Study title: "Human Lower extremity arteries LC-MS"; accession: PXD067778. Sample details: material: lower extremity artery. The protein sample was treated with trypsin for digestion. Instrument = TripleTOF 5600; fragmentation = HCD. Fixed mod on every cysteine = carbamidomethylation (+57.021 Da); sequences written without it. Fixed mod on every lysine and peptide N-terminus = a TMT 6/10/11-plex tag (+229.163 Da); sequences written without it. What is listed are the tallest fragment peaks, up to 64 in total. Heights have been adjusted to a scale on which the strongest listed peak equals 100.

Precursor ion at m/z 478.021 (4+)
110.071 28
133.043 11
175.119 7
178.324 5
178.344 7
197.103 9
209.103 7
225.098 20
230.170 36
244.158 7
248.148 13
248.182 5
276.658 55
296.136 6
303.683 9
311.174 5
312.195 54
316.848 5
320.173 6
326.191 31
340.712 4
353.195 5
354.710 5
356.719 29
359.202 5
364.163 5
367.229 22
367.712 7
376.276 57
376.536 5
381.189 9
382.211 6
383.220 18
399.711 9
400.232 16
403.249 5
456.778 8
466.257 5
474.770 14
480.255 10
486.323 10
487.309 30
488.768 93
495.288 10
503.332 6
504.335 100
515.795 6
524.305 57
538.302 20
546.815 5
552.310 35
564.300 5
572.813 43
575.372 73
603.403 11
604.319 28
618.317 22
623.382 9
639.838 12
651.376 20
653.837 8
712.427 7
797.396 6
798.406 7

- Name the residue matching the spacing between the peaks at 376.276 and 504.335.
  Measured gap 128.059 versus residue mass 128.059: a match to glutamine (Q).

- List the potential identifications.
  GRQHGPNVCAVQK
Chance of being right: 0.99

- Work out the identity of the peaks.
  376.276 y1, 504.335 y2, 603.403 y3, 354.710 b4++, 383.220 b5++, 488.768 b7++, 538.302 b8++, 359.202 b8+++, 618.317 b9++, 653.837 b10++, 486.323 y2-H2O, 487.309 y2-NH3, 244.158 y2-NH3++, 480.255 b7-NH3++, 311.174 internal PNV, 110.071 imm(H), 133.043 imm(C(cam)), 230.170 intact tag

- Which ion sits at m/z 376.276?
  m/z 376.276 is y1: the last residue (K), charge 1+.

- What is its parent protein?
  Transforming growth factor-beta-induced protein ig-h3 (TGFBI, Q15582), residues 41 to 53.

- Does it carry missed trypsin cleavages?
  Missed after R2; count 1.